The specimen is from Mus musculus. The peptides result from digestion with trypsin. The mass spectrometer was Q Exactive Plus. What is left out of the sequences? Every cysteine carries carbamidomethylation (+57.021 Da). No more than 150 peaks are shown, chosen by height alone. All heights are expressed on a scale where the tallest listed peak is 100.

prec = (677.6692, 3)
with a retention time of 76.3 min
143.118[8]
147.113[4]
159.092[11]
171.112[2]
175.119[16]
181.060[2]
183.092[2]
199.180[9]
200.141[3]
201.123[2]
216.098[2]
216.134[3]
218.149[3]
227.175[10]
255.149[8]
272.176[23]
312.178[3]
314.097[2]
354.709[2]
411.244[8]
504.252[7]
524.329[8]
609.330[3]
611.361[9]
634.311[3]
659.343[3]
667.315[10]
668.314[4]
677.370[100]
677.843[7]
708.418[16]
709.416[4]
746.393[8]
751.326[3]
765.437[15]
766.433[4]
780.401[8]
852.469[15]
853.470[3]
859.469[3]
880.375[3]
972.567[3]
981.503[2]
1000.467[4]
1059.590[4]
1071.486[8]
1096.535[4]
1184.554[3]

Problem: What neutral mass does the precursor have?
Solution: 2029.986 Da = 3 × (m/z − 1.00728).

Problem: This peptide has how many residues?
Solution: Residues: 17.

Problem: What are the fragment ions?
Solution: 175.12 is y1, 312.18 is y2, 411.24 is y3, 524.33 is y4, 611.36 is y5, 708.42 is y6, 354.71 is y6²⁺, 765.44 is y7, 852.47 is y8, 981.50 is y9, 1096.54 is y10, 272.18 is a2, 201.12 is IS internal, 216.13 is SK internal, 159.09 is Imm-W, 709.42 is y6 iso1, 853.47 is y8 iso1

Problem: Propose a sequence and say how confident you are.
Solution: WISKQEYDESGPSIVHR
Conf.: 99%

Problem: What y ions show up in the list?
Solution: y1, y2, y3, y4, y5, y6, y7, y8, y9 and y10.

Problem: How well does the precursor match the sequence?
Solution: Error in ppm: 0.0 (calculated m/z 677.6692).

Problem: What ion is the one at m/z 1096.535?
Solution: m/z 1096.535 is due to y10, that is, the last 10 residues (DESGPSIVHR), charge 1+.